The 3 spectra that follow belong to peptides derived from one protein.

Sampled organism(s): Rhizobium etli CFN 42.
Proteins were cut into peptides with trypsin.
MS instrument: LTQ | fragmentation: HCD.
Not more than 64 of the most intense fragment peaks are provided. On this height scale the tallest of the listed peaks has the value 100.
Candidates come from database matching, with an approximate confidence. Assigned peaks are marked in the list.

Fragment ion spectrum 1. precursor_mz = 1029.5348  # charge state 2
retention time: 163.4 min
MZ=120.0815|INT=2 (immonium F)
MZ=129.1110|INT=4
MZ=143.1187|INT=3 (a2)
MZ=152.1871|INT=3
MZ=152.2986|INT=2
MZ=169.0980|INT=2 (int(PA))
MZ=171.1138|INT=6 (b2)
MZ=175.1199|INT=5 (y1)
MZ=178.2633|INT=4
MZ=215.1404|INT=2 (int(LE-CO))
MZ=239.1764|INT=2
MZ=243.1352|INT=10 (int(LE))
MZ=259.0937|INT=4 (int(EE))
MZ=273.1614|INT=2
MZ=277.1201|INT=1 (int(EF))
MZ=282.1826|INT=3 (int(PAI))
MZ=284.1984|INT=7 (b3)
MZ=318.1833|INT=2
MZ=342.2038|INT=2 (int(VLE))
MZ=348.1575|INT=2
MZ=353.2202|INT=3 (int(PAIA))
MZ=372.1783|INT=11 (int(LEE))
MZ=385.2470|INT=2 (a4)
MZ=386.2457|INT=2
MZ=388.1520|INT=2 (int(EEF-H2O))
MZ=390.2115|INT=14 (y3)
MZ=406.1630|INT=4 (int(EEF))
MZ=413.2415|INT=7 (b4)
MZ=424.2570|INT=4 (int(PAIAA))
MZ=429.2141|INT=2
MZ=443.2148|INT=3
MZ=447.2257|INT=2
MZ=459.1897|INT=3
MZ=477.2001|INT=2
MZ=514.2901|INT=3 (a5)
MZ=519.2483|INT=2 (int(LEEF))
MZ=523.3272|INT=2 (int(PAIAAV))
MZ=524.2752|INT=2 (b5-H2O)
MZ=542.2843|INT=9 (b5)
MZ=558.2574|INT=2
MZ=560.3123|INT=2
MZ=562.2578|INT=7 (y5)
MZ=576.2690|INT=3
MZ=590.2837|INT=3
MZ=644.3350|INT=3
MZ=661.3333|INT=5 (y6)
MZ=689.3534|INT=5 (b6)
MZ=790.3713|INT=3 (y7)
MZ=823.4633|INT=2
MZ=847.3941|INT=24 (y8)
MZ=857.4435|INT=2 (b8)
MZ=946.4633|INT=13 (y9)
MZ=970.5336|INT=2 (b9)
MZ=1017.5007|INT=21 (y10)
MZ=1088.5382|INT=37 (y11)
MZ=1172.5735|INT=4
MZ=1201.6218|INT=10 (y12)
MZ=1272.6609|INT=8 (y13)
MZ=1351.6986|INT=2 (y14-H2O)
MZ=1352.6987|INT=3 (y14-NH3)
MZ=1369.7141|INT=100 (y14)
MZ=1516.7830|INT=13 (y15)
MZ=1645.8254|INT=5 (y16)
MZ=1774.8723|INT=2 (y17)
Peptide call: AVLEEFPAIAAVGEVGDSQR, very high, 99%

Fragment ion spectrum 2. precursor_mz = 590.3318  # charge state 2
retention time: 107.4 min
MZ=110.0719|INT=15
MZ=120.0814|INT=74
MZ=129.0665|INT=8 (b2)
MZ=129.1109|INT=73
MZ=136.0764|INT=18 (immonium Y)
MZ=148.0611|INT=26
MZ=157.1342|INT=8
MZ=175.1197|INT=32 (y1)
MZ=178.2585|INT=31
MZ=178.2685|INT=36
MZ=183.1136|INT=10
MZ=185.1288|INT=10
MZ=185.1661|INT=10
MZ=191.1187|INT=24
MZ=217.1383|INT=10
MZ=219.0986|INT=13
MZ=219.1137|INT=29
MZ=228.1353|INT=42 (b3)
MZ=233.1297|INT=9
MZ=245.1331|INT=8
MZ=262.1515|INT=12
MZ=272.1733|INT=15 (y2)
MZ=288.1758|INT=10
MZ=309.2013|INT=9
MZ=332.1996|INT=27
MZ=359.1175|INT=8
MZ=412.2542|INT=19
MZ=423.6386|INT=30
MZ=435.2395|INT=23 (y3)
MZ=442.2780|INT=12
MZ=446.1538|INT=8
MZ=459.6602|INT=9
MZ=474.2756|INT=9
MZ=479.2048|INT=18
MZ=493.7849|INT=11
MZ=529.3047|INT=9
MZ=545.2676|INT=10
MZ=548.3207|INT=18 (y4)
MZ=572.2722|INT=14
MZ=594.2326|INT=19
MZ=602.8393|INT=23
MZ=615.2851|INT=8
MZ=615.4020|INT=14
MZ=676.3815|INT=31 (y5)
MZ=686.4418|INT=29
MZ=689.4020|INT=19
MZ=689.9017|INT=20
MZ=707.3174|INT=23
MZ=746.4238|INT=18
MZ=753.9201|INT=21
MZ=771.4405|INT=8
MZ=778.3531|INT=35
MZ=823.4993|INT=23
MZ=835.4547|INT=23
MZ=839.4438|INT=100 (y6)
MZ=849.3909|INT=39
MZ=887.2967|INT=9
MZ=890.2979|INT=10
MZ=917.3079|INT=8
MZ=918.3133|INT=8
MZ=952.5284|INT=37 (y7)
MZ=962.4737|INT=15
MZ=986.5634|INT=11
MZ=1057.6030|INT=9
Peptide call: GAVIYQIYPR, very high, 99%

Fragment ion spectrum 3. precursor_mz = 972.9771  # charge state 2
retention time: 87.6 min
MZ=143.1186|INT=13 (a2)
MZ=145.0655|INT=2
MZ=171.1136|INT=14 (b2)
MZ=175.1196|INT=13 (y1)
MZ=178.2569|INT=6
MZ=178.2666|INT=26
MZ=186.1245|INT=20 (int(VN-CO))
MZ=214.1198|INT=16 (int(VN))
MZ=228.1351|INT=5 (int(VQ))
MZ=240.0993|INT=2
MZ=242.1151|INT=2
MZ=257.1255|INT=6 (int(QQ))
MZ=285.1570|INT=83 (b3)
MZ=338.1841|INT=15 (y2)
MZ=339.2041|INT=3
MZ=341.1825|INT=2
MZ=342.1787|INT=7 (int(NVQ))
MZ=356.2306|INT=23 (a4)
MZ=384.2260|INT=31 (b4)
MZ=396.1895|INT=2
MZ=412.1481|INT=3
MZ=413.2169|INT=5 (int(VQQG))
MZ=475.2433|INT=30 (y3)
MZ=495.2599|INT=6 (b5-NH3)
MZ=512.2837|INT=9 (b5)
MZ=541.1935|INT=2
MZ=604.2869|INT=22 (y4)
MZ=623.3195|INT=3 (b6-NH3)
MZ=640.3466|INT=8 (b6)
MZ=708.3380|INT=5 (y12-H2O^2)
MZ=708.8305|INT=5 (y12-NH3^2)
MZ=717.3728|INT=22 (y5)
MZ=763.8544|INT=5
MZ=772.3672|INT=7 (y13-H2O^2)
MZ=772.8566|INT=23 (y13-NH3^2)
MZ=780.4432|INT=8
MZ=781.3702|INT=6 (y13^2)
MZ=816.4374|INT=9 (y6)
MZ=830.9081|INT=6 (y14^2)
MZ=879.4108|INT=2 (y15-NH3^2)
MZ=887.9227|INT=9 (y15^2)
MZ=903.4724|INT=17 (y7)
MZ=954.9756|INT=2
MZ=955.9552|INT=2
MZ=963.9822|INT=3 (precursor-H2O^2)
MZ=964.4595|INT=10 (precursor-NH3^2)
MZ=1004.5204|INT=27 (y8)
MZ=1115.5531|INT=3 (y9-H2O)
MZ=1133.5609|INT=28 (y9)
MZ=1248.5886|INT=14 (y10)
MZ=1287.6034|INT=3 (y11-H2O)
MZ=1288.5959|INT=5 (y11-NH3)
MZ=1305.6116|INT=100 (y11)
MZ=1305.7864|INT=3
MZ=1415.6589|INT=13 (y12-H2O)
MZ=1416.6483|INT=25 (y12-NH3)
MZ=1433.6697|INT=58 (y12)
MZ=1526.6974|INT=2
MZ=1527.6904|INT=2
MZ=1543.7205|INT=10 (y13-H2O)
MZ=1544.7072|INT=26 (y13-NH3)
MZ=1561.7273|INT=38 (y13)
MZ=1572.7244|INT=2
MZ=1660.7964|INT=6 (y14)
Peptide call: AVNVQQGDETSVLEHYR, very high, 99%

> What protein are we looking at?
Alpha-glucosidase protein (aglA, Q2KCC1).

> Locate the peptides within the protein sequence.
GAVIYQIYPR (18-27), AVLEEFPAIAAVGEVGDSQR (266-285), AVNVQQGDETSVLEHYR (446-462).

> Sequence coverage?
The sequence coverage is 47 of 550 residues, equal to 9%.